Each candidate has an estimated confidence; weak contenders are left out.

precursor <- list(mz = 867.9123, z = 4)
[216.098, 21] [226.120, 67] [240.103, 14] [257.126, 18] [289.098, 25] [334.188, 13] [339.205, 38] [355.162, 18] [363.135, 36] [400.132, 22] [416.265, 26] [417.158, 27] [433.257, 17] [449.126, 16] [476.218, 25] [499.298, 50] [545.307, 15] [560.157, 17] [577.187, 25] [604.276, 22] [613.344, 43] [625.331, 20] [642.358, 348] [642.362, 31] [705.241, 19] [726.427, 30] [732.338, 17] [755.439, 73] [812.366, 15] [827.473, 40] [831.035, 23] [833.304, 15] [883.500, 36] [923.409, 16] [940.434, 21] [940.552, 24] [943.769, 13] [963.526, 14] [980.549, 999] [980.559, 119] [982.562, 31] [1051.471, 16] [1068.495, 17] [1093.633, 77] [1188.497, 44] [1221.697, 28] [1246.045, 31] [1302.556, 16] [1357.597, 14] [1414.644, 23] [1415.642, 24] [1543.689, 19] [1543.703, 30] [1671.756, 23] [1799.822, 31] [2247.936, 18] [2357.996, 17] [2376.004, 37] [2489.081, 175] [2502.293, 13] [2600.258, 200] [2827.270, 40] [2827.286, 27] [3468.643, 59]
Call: SQM[+15.9949]LQQSSC[+57.0215]HVLQQQC[+57.0215]C[+57.0215]QQLPQIPEQIR (0.50) / SQM[+15.9949]LQQSSC[+57.0215]HVLQQQC[+57.0215]C[+57.0215]QQLPQIPEQLR (0.50)
I/L variants: identical fragment masses.
Precursor neutral mass: 3467.620 Da
Peak identities for the leading candidate:
416.265  y3
545.307  y4
642.358  y5
755.439  y6
883.500  y7
980.549  y8
1093.633  y9
1221.697  y10
216.098  b2
363.135  b3
476.218  b4
604.276  b5
732.338  b6
1302.556  b11
1415.642  b12
1543.703  b13
1671.756  b14
1799.822  b15
2247.936  b18
2376.004  b19
1188.497  b19^2
2489.081  b20
1357.597  b22^2
2827.270  b23
625.331  y5-NH3
963.526  y8-NH3
2357.996  b19-H2O
3468.643  p
226.120  internal-PQ
257.126  internal-QQ
289.098  internal-QC[+57.0215]
339.205  internal-QLP
355.162  internal-PEQ
417.158  internal-QQC[+57.0215]
449.126  internal-QC[+57.0215]C[+57.0215]
577.187  internal-QQC[+57.0215]C[+57.0215]

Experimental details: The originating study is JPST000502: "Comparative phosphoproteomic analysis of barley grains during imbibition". Sample details: organism: Hordeum vulgare; strain: Golden Promise; material: embryo; extract: phosphopeptide enrichment (HAMMOC, titania). Digestion was done with trypsin. The measurements were made on TripleTOF 5600.